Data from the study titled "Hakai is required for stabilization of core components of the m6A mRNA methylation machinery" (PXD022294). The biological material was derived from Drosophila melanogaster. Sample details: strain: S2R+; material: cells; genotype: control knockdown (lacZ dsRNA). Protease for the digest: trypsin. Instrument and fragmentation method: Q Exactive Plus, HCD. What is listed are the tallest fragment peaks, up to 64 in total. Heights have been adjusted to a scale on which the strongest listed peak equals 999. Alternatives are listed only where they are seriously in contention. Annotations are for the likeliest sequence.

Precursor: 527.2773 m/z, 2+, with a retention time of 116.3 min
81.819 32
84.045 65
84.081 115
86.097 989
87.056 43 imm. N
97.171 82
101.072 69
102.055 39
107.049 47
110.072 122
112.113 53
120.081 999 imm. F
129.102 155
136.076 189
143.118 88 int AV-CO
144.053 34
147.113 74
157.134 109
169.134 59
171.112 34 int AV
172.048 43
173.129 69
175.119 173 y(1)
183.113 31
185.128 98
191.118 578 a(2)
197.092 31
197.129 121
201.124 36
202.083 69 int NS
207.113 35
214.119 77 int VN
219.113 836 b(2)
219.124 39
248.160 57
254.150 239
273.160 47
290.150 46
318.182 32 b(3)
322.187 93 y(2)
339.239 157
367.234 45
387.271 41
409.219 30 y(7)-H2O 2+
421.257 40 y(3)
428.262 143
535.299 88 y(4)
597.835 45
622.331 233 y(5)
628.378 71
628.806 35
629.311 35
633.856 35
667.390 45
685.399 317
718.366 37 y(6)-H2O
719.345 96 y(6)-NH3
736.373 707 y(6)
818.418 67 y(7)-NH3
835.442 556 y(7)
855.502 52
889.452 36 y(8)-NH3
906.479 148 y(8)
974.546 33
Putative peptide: FAVNSNVFR, near certain
Elemental formula: C48H72N14O13
Monoisotopic mass: 1052.5403 Da
Mass error: -0.3 ppm
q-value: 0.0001
Observed mass: 1052.540 Da
Order not fixed by the main ion series: none